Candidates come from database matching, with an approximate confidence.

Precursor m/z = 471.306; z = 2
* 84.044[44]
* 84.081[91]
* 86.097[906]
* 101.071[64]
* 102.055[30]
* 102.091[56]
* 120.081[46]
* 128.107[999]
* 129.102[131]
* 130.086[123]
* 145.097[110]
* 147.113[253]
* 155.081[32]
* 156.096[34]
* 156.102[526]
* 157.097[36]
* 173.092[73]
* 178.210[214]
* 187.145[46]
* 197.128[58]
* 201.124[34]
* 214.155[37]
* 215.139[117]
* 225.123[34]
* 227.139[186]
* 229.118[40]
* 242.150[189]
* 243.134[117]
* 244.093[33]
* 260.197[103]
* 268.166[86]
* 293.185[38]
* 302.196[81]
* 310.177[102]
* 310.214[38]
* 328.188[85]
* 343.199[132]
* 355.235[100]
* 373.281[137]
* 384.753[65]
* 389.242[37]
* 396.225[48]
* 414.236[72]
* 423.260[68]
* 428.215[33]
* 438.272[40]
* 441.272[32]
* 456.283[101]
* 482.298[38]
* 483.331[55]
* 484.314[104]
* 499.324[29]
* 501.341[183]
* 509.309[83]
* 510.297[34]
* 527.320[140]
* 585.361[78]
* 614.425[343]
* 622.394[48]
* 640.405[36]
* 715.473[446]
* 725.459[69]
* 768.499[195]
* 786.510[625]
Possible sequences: {"[Acetyl]-LATLQLIK": 0.99}
Modifications: acetylation on the N-terminus
Calculated mass: 940.5957 Da
Share of listed intensity explained: 81%
Backbone bonds with an ion: 7 of 7
Observed mass: 940.597 Da
Assignments:
* 84.044[44] <Q-NH3 immonium>
* 84.081[91] <K-NH3 immonium>
* 86.097[906] <L/I immonium>
* 101.071[64] <Q immonium>
* 102.055[30] <?>
* 102.091[56] <?>
* 120.081[46] <?>
* 128.107[999] <a1+>
* 129.102[131] <y1-H2O+>
* 130.086[123] <y1-NH3+>
* 145.097[110] <int. AT-CO>
* 147.113[253] <y1+>
* 155.081[32] <int. AT-H2O>
* 156.096[34] <?>
* 156.102[526] <b1+>
* 157.097[36] <?>
* 173.092[73] <int. AT>
* 178.210[214] <?>
* 187.145[46] <int. TL-CO>
* 197.128[58] <int. TL-H2O>
* 201.124[34] <?>
* 214.155[37] <int. LQ-CO>
* 215.139[117] <int. TL>
* 225.123[34] <?>
* 227.139[186] <b2+>
* 229.118[40] <?>
* 242.150[189] <int. LQ>
* 243.134[117] <?>
* 244.093[33] <?>
* 260.197[103] <y2+>
* 268.166[86] <?>
* 293.185[38] <?>
* 302.196[81] <?>
* 310.177[102] <b3-H2O+>
* 310.214[38] <?>
* 328.188[85] <b3+>
* 343.199[132] <int. TLQ>
* 355.235[100] <int. LQL>
* 373.281[137] <y3+>
* 384.753[65] <y7-H2O++>
* 389.242[37] <?>
* 396.225[48] <?>
* 414.236[72] <int. ATLQ>
* 423.260[68] <b4-H2O+>
* 428.215[33] <?>
* 438.272[40] <?>
* 441.272[32] <b4+>
* 456.283[101] <int. TLQL>
* 482.298[38] <?>
* 483.331[55] <y4-H2O+>
* 484.314[104] <y4-NH3+>
* 499.324[29] <?>
* 501.341[183] <y4+>
* 509.309[83] <?>
* 510.297[34] <?>
* 527.320[140] <?>
* 585.361[78] <?>
* 614.425[343] <y5+>
* 622.394[48] <?>
* 640.405[36] <?>
* 715.473[446] <y6+>
* 725.459[69] <?>
* 768.499[195] <y7-H2O+>
* 786.510[625] <y7+>

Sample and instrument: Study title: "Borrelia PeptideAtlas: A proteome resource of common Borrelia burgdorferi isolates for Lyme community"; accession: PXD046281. The biological source of the sample is Borreliella burgdorferi. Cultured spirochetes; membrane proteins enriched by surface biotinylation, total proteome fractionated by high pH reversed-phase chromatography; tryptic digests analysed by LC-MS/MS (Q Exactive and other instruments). Conditions of this sample: run type: fraction series; strain: B31-5A4; extract: total proteome, high pH reversed-phase fractionation; fraction: fraction 13.